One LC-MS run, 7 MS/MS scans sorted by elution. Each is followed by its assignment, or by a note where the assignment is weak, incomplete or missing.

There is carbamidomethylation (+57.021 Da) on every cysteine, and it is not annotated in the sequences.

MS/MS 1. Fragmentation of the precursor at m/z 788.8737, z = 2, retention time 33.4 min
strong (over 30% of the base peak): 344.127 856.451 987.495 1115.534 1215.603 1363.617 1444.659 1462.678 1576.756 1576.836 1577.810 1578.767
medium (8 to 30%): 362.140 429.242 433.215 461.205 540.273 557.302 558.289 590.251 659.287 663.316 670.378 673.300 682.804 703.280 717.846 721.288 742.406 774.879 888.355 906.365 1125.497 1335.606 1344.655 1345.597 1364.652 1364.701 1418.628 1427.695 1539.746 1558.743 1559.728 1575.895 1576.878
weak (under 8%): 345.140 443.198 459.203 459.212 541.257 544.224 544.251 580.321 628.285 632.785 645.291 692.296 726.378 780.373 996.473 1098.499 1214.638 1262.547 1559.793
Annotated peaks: [(429.242, "y4"), (558.289, "y5 +Q(deam)"), (742.406, "y7 +AI"), (856.451, "y8 +N"), (987.495, "y9 +M"), (1215.603, "y11 +VQ(deam)"), (1344.655, "y12 +E"), (362.140, "b3 +MTE"), (461.205, "b4 +V"), (590.251, "b5 +Q(deam)"), (721.288, "b6 +M"), (906.365, "b8 +NA"), (1262.547, "b11 +IQ(deam)N"), (541.257, "y5-17"), (1427.695, "y13-18"), (344.127, "b3-18"), (443.198, "b4-18"), (703.280, "b6-18"), (888.355, "b8-18")]
Call: MTEVQ(deam)MNAIQ(deam)NPAK
Probability correct: 0.90
Competing matches: MTEVQ(deam)MNAIQN(deam)PAK, 0.05
Same sequence; the site is what is uncertain.
Mass error: +3.5 ppm
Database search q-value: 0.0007
Residues whose order the peaks leave open: M1-T2, P12-K14

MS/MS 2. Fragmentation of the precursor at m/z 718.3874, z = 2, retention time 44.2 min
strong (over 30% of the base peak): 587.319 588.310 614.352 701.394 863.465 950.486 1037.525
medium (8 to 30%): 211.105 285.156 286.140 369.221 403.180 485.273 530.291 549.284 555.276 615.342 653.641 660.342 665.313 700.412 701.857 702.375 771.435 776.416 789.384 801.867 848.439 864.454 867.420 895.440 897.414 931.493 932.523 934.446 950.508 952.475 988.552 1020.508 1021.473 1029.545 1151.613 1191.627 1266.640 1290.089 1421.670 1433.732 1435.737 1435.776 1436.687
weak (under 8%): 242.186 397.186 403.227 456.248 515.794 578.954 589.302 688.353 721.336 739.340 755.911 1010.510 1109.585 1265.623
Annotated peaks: [(587.319, "y5"), (700.412, "y6 +I"), (863.465, "y7 +Y"), (950.508, "y8 +S"), (1037.525, "y9 +S"), (285.156, "b3 +AVN"), (485.273, "b5 +LS"), (848.439, "b8 +SYI"), (1020.508, "y9-17"), (555.276, "b6-17")]
Call: AVNLSSYIGQNIR selected as M+1
Probability correct: 0.70
Competing matches: AVN(deam)LSSYIGQNIR, 0.20

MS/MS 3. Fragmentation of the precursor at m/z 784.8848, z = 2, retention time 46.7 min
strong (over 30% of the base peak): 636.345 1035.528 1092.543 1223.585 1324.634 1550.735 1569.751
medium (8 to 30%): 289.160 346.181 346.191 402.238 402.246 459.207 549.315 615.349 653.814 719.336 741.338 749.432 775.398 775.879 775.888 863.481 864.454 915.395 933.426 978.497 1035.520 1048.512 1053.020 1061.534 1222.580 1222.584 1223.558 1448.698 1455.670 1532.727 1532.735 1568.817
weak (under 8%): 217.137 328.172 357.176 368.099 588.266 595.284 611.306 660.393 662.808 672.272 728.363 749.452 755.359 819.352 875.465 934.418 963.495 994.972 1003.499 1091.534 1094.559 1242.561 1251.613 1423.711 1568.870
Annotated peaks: [(289.160, "y3 +GGR"), (402.246, "y4 +I"), (549.315, "y5 +F"), (636.345, "y6 +S"), (749.432, "y7 +L"), (864.454, "y8 +N(deam)"), (978.497, "y9 +N"), (1035.520, "y10 +G"), (1092.543, "y11 +G"), (1223.585, "y12 +M"), (1324.634, "y13 +T"), (662.808, "y13^2+"), (1455.670, "y14 +M"), (346.181, "b3 +LMT"), (933.426, "b9"), (653.814, "y13-18^2+"), (719.336, "y14-18^2+"), (328.172, "b3-18"), (459.207, "b4-18"), (915.395, "b9-18"), (217.137, "a2"), (775.879, "precursor-18^2+")]
Call: LMTMGGNN(deam)LSFIGGR
Probability correct: 0.60
Competing matches: LMTMGGN(deam)NLSFIGGR, 0.35
Same sequence; the site is what is uncertain.

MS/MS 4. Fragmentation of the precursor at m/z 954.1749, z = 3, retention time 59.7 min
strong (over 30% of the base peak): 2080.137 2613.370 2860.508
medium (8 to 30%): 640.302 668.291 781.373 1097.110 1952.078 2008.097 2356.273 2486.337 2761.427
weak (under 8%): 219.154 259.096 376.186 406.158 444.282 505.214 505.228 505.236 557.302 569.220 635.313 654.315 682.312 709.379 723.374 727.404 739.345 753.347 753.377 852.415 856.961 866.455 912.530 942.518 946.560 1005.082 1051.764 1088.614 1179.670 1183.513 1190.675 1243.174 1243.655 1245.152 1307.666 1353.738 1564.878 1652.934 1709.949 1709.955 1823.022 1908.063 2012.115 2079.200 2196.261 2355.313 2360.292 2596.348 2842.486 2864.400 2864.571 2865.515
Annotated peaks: [(444.282, "y4"), (1190.675, "y10"), (1353.738, "y11 +Y"), (1652.934, "y14 +SLV"), (1709.949, "y15 +G"), (1823.022, "y16 +L"), (1952.078, "y17 +E"), (2080.137, "y19 +AG"), (1097.110, "y20^2+ +L"), (2356.273, "y21 +Y"), (1243.174, "y22^2+ +E"), (2761.427, "y24 +FE"), (376.186, "b3 +VFE"), (505.228, "b4 +E"), (668.291, "b5 +Y"), (781.373, "b6 +L"), (852.415, "b7 +A"), (2596.348, "y23-18"), (753.377, "a6"), (2860.508, "precursor"), (406.158, "int(FEE)"), (569.220, "int(FEEY)")]
Call: VFEEYLAGELGSLVYKDN(deam)KIFPSIK
Probability correct: 0.70

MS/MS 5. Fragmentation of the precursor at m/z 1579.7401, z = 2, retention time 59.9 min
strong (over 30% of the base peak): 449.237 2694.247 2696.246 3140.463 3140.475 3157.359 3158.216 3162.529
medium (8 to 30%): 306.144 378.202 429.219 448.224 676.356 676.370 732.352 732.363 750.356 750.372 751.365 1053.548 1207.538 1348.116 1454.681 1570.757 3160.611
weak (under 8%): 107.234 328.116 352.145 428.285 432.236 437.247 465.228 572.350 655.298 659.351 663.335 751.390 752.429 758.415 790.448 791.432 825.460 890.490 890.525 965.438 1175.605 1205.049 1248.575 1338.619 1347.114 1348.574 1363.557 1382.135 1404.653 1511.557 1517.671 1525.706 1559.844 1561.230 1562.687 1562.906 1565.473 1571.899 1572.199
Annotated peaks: [(378.202, "y4"), (449.237, "y5 +A"), (676.356, "y7 +NI"), (890.490, "y9 +TI"), (1053.548, "y10 +Y"), (1205.049, "y22^2+"), (1248.575, "y23^2+ +S"), (2694.247, "y25 +PT"), (1454.681, "y27^2+ +TL"), (352.145, "b3 +YST"), (465.228, "b4 +L"), (663.335, "b6 +PT"), (750.372, "b7 +S"), (1338.619, "y25-18^2+"), (732.352, "b7-18"), (306.144, "int(GTF)")]
Call: YSTLPTSPCGTFTYGQ(deam)VEDYTINIASSGK
Probability correct: 0.80

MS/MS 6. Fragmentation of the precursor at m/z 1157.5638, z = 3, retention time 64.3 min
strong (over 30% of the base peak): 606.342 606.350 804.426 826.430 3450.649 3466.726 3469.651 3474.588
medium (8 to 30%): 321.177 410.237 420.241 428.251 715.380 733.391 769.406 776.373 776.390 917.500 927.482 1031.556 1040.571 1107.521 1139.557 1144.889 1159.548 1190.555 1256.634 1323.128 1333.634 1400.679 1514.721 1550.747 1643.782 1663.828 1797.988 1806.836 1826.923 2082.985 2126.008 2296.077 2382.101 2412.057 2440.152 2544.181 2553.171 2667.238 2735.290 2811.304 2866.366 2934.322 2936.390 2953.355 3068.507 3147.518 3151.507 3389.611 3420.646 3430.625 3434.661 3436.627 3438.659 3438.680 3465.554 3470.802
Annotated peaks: [(321.177, "y3 +SSK"), (420.241, "y4 +V"), (606.342, "y6 +SV"), (769.406, "y7 +Y"), (826.430, "y8 +G"), (927.482, "y9 +T"), (1040.571, "y10 +L"), (1256.634, "y12 +TD"), (1400.679, "y14 +GS"), (1514.721, "y15 +N"), (1643.782, "y16 +E"), (1806.836, "y17 +Y"), (2082.985, "y19 +YI"), (2382.101, "y22 +GQN"), (2553.171, "y24 +NG"), (1333.634, "y25^2+ +L"), (428.251, "b5"), (733.391, "b8 +ASF"), (804.426, "b9 +A"), (917.500, "b10 +L"), (1031.556, "b11 +N"), (1550.747, "b16"), (1663.828, "b17 +I"), (1826.923, "b18 +Y"), (2866.366, "y27-18"), (2953.355, "y28-18"), (410.237, "b5-18"), (715.380, "b8-18"), (2934.322, "b29-17"), (3469.651, "precursor")]
Call: AGVTVASFALNGGQNYIYENGSTDLTGYSVVSSK selected as M+1
Probability correct: 0.90
Residues whose order the peaks leave open: A1-V5, A6-F8, G13-N15, G21-S22, T23-D24, S29-V30, S32-K34

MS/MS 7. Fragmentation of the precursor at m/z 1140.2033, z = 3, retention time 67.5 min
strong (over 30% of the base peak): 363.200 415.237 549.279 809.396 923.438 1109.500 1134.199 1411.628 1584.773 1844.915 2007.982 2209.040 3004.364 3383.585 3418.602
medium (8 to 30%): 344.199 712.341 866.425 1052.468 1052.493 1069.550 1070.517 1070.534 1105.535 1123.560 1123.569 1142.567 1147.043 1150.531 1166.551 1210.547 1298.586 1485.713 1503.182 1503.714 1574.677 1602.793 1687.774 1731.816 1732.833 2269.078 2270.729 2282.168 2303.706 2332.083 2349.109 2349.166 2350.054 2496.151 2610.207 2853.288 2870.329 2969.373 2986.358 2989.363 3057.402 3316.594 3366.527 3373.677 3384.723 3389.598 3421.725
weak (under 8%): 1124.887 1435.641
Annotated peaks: [(363.200, "y3 +TSR"), (549.279, "y4 +W"), (712.341, "y5 +Y"), (809.396, "y6 +P"), (923.438, "y7 +N"), (1052.468, "y8 +E"), (1109.500, "y9 +G"), (1210.547, "y10 +T"), (1411.628, "y12 +NS"), (1574.677, "y13 +Y"), (1687.774, "y14 +L"), (2350.054, "y20"), (3004.364, "y27"), (344.199, "b3 +VML"), (415.237, "b4 +A"), (1069.550, "b11"), (1503.714, "b15"), (1602.793, "b16 +V"), (1731.816, "b17 +E"), (1844.915, "b18 +L"), (2007.982, "b19 +Y"), (2209.040, "b21 +NS"), (2496.151, "b24 +TGE"), (2610.207, "b25 +N"), (2870.329, "b27 +PY"), (2332.083, "y20-18"), (2986.358, "y27-18"), (3057.402, "y28-18"), (1052.493, "b11-17"), (1123.560, "b12-17"), (1485.713, "b15-18"), (1584.773, "b16-18"), (2349.109, "b23-18"), (2853.288, "b27-17"), (1134.199, "precursor-18^3+"), (3418.602, "precursor"), (1732.833, "b17 13C")]
Call: VMLAPN(deam)GGNTIADFTVELYNSTGENPYWTSR
Probability correct: 0.75
Competing matches: VMLAPNGGN(deam)TIADFTVELYNSTGENPYWTSR, 0.15
Same sequence; the site is what is uncertain.

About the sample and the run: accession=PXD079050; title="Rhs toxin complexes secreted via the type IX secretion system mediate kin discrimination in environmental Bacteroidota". In terms of species, the sample is from Chryseobacterium nematophagum. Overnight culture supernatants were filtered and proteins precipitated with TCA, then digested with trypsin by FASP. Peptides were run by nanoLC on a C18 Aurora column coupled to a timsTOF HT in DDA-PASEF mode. Conditions of this sample: material: culture supernatant (secreted proteins); genotype: wild type; time: overnight culture; extract: TCA precipitation. Proteins were digested with trypsin. Instrument used: timsTOF HT.